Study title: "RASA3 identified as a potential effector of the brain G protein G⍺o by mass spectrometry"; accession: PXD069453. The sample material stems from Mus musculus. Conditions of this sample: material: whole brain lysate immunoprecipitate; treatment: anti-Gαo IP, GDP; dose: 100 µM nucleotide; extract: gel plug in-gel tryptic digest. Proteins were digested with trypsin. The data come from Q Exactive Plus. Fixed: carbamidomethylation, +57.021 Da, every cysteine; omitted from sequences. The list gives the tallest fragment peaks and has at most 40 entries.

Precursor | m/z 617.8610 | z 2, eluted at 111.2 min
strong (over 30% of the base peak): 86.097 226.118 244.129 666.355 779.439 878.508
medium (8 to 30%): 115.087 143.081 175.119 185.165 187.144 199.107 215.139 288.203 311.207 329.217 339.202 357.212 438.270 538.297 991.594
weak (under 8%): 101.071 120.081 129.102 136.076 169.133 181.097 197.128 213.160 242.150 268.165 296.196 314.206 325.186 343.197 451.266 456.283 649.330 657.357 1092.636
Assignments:
y1: 175.119
y2: 288.203
y3: 451.266
y4: 538.297
y5: 666.355
y6: 779.439
y7: 878.508
y8: 991.594
y9: 1092.636
b2: 143.081
b3: 244.129
b4: 357.212
b5: 456.283
y5-17: 649.330
b3-18: 226.118
b4-18: 339.202
b5-18: 438.270
a2: 115.087
a4: 329.217
internal-IV-28: 185.165
internal-TI-28: 187.144
internal-TI-18: 197.128
internal-IV: 213.160
internal-TI: 215.139
internal-IQ: 242.150
internal-TIV-18: 296.196
internal-TIV: 314.206
imm(L/I): 86.097
imm(Q): 101.071
imm(Y): 136.076
ID: AATIVIQSYLR - firm, 99%
Mods: none | Chemical formula: C56H95N15O16 | Calculated mass: 1233.7081 Da | Matched intensity: 89% | Backbone bonds with an ion: 9 of 10 | Taxon: Mus musculus | Neutral mass: 1233.707 Da | Order taken from the database: none